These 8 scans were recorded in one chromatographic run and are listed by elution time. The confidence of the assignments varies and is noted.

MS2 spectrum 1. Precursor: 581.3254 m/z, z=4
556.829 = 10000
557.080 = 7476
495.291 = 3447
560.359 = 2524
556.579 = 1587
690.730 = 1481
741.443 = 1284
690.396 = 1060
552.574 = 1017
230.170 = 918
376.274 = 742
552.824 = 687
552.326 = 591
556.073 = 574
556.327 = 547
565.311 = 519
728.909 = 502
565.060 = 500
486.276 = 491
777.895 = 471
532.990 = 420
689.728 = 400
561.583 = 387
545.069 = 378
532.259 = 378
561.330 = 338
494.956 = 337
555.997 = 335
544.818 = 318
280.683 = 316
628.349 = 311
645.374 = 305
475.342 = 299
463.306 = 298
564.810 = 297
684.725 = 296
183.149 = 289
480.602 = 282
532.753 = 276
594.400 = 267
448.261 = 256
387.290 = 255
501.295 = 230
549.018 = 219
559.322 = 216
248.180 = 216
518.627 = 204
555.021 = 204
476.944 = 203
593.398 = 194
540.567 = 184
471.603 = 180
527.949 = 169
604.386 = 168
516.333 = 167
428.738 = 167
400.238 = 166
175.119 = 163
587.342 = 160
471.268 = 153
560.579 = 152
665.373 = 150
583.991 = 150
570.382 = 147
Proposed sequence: (tmt)-TLDS(ph)NRLK(tmt)DHEVK(tmt)
Posterior probability: 95%
Also possible: none
Precursor mass error: +0.5 ppm
Intensity explained: 47%
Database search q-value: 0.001
Protein: Alpha-2-macroglobulin receptor-associated protein precursor (lrpap1, A0A8M1PJ59)
Species: Danio rerio
Fragment assignments: 230.170 -> whole tag; 376.274 -> y1; 428.738 -> y5^2; 475.342 -> y2; 527.949 -> b9^3; 532.990 -> y9^3; 556.829 -> p-H3PO4^4; 557.080 -> p-H3PO4^4 isotope; 559.322 -> b3; 604.386 -> y3; 628.349 -> b4-H3PO4; 741.443 -> y4

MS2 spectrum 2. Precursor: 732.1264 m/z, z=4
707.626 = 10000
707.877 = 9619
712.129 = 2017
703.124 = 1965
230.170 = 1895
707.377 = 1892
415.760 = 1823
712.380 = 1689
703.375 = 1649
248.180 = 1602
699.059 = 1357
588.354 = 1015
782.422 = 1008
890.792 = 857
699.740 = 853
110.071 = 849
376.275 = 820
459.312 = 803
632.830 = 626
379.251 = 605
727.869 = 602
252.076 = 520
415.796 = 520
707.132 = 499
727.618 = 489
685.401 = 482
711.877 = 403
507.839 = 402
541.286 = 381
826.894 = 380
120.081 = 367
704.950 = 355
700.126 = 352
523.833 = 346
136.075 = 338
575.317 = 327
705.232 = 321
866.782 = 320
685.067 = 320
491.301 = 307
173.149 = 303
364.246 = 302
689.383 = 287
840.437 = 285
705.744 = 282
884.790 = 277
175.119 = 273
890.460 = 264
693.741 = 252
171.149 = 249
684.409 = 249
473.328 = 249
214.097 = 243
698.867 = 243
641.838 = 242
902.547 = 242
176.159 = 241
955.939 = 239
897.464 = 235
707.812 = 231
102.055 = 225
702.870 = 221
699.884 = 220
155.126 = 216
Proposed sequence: (tmt)-AGK(tmt)DYSS(ph)DWSDEESPK(tmt)K(tmt)
Posterior probability: 55%
Also possible: (tmt)-AGK(tmt)DYS(ph)SDWSDEESPK(tmt)K(tmt) (45%)
The site of the modification is ambiguous.
Protein: Protein kinase C and casein kinase substrate in neurons protein 3 isoform X1 (pacsin3, A0AC58FY42)
Species: Danio rerio
Fragment assignments (best match): 102.055 -> imm(E); 136.075 -> imm(Y); 230.170 -> whole tag; 376.275 -> y1; 415.760 -> b4^2; 415.796 -> y3^2; 459.312 -> y4^2; 523.833 -> y5^2; 575.317 -> b7-H3PO4^2; 588.354 -> y6^2; 632.830 -> b8-H3PO4^2; 689.383 -> y8^2; 707.626 -> p-H3PO4^4; 707.877 -> p-H3PO4^4 isotope; 727.618 -> p-H2O^4; 727.869 -> p-NH3^4; 782.422 -> y9^2; 826.894 -> b11-H3PO4^2; 955.939 -> b13-H3PO4^2

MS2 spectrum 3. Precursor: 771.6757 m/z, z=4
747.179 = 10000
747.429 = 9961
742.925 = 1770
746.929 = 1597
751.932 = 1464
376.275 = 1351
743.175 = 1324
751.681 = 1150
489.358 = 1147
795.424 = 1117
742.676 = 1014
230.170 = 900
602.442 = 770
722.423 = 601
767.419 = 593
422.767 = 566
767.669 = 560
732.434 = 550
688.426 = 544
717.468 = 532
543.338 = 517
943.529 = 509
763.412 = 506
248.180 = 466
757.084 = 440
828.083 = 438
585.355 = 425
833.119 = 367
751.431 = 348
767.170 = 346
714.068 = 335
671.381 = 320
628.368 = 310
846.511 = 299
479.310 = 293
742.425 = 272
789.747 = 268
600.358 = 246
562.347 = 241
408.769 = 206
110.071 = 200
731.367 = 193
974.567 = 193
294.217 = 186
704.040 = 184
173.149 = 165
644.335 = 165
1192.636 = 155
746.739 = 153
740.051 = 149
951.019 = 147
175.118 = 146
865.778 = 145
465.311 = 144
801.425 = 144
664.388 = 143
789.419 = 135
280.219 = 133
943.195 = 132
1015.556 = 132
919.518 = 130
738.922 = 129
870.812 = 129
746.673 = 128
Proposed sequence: (tmt)-K(tmt)QELQNQK(tmt)S(ph)EEQEDIIK(tmt)
Posterior probability: 99%
Also possible: none
Precursor mass error: +0.5 ppm
Intensity explained: 62%
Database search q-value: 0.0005
Protein: Intersectin-2b isoform X1 (itsn2b, A0A8M2B5Q5)
Species: Danio rerio
Fragment assignments: 230.170 -> whole tag; 294.217 -> b1^2; 376.275 -> y1; 422.767 -> b3^2; 479.310 -> b4^2; 489.358 -> y2; 543.338 -> b5^2; 562.347 -> b8^3; 600.358 -> b6^2; 602.442 -> y3; 664.388 -> b7^2; 704.040 -> b11^3; 717.468 -> y4; 747.179 -> p-H3PO4^4; 747.429 -> p-H3PO4^4 isotope; 767.170 -> p-H2O^4; 767.419 -> p-NH3^4; 767.669 -> p-NH3^4 isotope; 789.747 -> b13^3; 828.083 -> b14^3; 846.511 -> y5; 865.778 -> b15^3; 951.019 -> y12-H3PO4^2; 974.567 -> y6; 1192.636 -> b14-H3PO4^2

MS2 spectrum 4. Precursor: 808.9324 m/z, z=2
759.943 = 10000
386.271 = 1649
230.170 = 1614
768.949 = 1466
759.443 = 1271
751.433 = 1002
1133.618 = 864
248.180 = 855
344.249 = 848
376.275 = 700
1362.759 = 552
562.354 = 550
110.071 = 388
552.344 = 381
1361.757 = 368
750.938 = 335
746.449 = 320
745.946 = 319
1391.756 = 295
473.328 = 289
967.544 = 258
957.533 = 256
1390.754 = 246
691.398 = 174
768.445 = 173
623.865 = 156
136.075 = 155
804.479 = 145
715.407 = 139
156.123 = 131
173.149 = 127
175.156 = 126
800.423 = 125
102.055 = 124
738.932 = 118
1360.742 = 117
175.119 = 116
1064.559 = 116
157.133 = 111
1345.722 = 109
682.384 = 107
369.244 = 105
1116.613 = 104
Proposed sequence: (tmt)-RPS(ph)YLEWK(tmt)
Posterior probability: 99%
Also possible: none
Precursor mass error: -1.7 ppm
Intensity explained: 63%
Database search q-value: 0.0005
Fragment assignments: 102.055 -> imm(E); 136.075 -> imm(Y); 230.170 -> whole tag; 376.275 -> y1; 386.271 -> b1; 552.344 -> b3-H3PO4; 562.354 -> y2; 691.398 -> y3; 715.407 -> b4-H3PO4; 759.943 -> p-H3PO4^2; 800.423 -> p-NH3^2; 804.479 -> y4; 957.533 -> b6-H3PO4; 967.544 -> y5; 1133.618 -> y7-H3PO4

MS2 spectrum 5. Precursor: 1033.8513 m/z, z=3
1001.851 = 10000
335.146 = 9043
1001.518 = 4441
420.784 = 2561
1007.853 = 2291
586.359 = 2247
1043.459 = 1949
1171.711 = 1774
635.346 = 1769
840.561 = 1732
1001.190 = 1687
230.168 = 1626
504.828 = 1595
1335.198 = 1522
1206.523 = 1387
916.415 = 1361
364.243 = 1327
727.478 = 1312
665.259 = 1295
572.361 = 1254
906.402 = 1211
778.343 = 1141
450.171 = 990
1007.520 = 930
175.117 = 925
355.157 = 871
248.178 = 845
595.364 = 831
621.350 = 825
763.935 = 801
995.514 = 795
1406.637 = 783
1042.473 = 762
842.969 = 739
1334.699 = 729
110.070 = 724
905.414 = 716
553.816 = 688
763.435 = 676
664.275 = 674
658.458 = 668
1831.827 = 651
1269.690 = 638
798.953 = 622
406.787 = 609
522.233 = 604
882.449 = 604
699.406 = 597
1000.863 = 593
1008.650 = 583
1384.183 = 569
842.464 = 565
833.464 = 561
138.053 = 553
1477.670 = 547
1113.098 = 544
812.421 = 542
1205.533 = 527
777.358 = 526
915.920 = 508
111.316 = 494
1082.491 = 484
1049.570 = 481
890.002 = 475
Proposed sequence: (tmt)-AK(tmt)S(ph)LPAYPEQASLYHQISQNC(cam)R
Posterior probability: 99%
Also possible: none
Precursor mass error: -3.0 ppm
Intensity explained: 68%
Protein: Protein phosphatase 1 regulatory subunit 3G (si:ch211-152c8.5, A0A8M2B9X2)
Species: Danio rerio
Fragment assignments: 110.070 -> imm(H); 175.117 -> y1; 230.168 -> whole tag; 335.146 -> y2; 355.157 -> internal-PEQ; 364.243 -> b3-H3PO4^2; 420.784 -> b4-H3PO4^2; 504.828 -> b6-H3PO4^2; 553.816 -> b6^2; 586.359 -> b7-H3PO4^2; 635.346 -> b7^2; 658.458 -> b2; 664.275 -> y5; 699.406 -> b9-H3PO4^2; 727.478 -> b3-H3PO4; 763.435 -> b10-H3PO4^2; 763.935 -> b10-H3PO4^2 isotope; 777.358 -> y6; 798.953 -> b11-H3PO4^2; 812.421 -> b10^2; 840.561 -> b4-H3PO4; 842.464 -> b12-H3PO4^2; 842.969 -> b12-H3PO4^2 isotope; 882.449 -> b12-H2O^2; 905.414 -> y7; 915.920 -> y15^2; 1001.190 -> p-H3PO4^3; 1001.518 -> p-H3PO4^3 isotope; 1001.851 -> p-H3PO4^3 2nd isotope; 1008.650 -> b6-H3PO4; 1042.473 -> y8; 1113.098 -> b16-H3PO4^2; 1171.711 -> b7-H3PO4; 1205.533 -> y9; 1269.690 -> b7

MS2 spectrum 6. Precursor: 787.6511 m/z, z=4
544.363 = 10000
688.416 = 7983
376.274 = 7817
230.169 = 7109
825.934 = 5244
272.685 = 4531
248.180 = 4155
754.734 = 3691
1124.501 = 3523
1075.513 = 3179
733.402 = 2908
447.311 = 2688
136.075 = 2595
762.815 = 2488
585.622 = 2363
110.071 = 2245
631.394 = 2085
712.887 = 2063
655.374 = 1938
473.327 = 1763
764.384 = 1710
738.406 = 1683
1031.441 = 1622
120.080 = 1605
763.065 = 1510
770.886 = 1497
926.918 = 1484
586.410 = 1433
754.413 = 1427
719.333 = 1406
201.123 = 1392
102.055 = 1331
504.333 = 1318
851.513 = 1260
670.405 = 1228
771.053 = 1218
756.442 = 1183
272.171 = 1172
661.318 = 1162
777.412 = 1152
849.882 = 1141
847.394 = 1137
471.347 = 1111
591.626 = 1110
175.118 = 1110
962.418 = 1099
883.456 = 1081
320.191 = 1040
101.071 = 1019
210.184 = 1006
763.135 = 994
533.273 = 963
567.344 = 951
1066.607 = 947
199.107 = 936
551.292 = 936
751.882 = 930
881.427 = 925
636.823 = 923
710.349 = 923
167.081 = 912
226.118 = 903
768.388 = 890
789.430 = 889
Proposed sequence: (tmt)-SSEGEQDS(ph)PDK(tmt)ATVYDIVGSPAK(tmt)
Posterior probability: 98%
Also possible: none
Precursor mass error: +3.9 ppm
Intensity explained: 49%
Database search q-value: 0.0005
Protein: Nipped-B-like protein A (nipbla, F5HSE3)
Species: Danio rerio
Fragment assignments: 101.071 -> imm(Q); 102.055 -> imm(E); 136.075 -> imm(Y); 201.123 -> internal-TV; 230.169 -> whole tag; 272.685 -> y3^2; 376.274 -> y1; 447.311 -> y2; 533.273 -> b3; 544.363 -> y3; 631.394 -> y4; 670.405 -> y5-H2O; 688.416 -> y5; 719.333 -> b5; 847.394 -> b6; 849.882 -> b11^2; 926.918 -> b13-H2O^2; 962.418 -> b7; 1031.441 -> b8-H3PO4; 1075.513 -> b16-H3PO4^2; 1124.501 -> b16^2

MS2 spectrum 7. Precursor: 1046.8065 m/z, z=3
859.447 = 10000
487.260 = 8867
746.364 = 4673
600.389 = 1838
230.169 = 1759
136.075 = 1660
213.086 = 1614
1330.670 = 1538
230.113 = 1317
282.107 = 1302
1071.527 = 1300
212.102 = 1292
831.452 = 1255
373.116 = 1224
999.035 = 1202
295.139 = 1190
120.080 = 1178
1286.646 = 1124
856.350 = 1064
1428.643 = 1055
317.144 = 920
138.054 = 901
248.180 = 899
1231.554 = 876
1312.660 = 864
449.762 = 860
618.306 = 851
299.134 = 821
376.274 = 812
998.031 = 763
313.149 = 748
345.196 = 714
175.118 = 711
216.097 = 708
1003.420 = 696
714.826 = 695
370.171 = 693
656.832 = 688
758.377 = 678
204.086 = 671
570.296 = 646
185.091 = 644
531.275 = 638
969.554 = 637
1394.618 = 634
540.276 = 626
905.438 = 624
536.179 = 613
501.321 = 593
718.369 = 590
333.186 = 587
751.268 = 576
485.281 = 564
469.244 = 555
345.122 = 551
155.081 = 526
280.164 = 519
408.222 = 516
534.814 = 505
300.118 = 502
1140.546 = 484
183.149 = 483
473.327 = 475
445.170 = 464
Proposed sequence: (tmt)-DWSQLPDC(cam)YSQTPGGTLFSTT(ph)PGGTR
Posterior probability: 95%
Also possible: none
Precursor mass error: -0.9 ppm
Intensity explained: 72%
Protein: Eukaryotic translation initiation factor 4E-binding protein 3-like (eif4ebp3l, Q98TT6)
Species: Danio rerio
Fragment assignments: 120.080 -> imm(F); 136.075 -> imm(Y); 155.081 -> internal-PG; 175.118 -> y1; 185.091 -> internal-PD-CO; 212.102 -> internal-PGG; 213.086 -> internal-PD; 216.097 -> internal-SQ; 230.113 -> internal-QT; 230.169 -> whole tag; 299.134 -> internal-SQT-H2O; 313.149 -> internal-TPGG; 317.144 -> internal-SQT; 333.186 -> y3; 345.196 -> b1; 373.116 -> internal-PDC(cam); 487.260 -> y5; 531.275 -> b2; 536.179 -> internal-PDC(cam)Y; 570.296 -> y6-H3PO4; 618.306 -> b3; 714.826 -> y14^2; 718.369 -> a4; 746.364 -> b4; 751.268 -> internal-PDC(cam)YSQ; 758.377 -> y8-H3PO4; 831.452 -> a5; 856.350 -> y8; 859.447 -> b5; 905.438 -> y9-H3PO4; 1003.420 -> y9; 1071.527 -> b7; 1231.554 -> b8; 1330.670 -> y14-H3PO4; 1394.618 -> b9; 1428.643 -> y14

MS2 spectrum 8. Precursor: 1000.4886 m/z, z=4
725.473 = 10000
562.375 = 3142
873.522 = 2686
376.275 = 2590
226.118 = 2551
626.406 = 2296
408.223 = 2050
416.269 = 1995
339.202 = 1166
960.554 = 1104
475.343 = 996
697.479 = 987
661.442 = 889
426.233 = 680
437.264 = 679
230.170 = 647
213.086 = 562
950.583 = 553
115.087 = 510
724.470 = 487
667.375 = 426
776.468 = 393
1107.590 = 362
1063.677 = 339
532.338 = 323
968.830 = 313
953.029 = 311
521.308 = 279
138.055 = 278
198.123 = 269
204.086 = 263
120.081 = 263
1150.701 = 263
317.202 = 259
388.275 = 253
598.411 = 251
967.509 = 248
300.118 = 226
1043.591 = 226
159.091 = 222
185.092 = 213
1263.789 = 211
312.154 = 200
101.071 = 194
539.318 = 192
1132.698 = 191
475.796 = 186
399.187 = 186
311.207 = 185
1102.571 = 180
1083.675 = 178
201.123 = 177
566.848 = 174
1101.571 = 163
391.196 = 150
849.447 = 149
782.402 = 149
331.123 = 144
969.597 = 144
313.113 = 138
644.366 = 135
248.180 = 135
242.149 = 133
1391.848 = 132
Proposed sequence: (tmt)-SVPLVPQLSLQNS(ph)QTSNANDWSSEM(ox)SPDVSVK(tmt)
Posterior probability: 25%
Also possible: (tmt)-SVPLVPQLSLQNSQTSNANDWS(ph)SEM(ox)SPDVSVK(tmt) (25%); (tmt)-SVPLVPQLSLQNSQTS(ph)NANDWSSEM(ox)SPDVSVK(tmt) (25%); (tmt)-SVPLVPQLSLQNSQTSNANDWSS(ph)EM(ox)SPDVSVK(tmt) (15%)
The site of the modification is ambiguous.
Protein: Vitellogenin 6 precursor (vtg6, A0A8M1NG90)
Species: Danio rerio
Fragment assignments (best match): 101.071 -> imm(Q); 159.091 -> imm(W); 185.092 -> internal-SP; 198.123 -> internal-PQ-CO; 201.123 -> internal-LS; 213.086 -> internal-PD; 226.118 -> internal-PQ; 230.170 -> whole tag; 242.149 -> internal-QL; 300.118 -> internal-SPD; 312.154 -> internal-PDV; 317.202 -> b1; 339.202 -> internal-PQL; 376.275 -> y1; 388.275 -> a2; 399.187 -> internal-SPDV; 416.269 -> b2; 426.233 -> internal-PQLS; 437.264 -> y6^2; 475.343 -> y2; 539.318 -> internal-PQLSL; 562.375 -> y3; 598.411 -> a4; 626.406 -> b4; 661.442 -> y4; 667.375 -> internal-PQLSLQ; 697.479 -> a5; 725.473 -> b5; 776.468 -> y5; 873.522 -> y6; 950.583 -> b7; 960.554 -> y7; 1043.591 -> y8-CH4SO; 1063.677 -> b8; 1107.590 -> y8; 1132.698 -> b9-H2O; 1150.701 -> b9; 1263.789 -> b10; 1391.848 -> b11

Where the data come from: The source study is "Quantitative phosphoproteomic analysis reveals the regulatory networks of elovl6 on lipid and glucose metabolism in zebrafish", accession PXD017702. The sample material stems from Danio rerio. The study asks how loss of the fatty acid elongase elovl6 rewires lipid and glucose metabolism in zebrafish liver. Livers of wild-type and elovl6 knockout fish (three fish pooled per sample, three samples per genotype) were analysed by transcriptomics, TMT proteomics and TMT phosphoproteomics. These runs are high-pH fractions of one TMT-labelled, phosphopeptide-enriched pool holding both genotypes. Sample details: material: liver; extract: IMAC phosphopeptide enrichment; tmt mix: wild type and elovl6 knockout livers. Proteolytic enzyme: trypsin. These are HCD spectra acquired on Q Exactive Plus.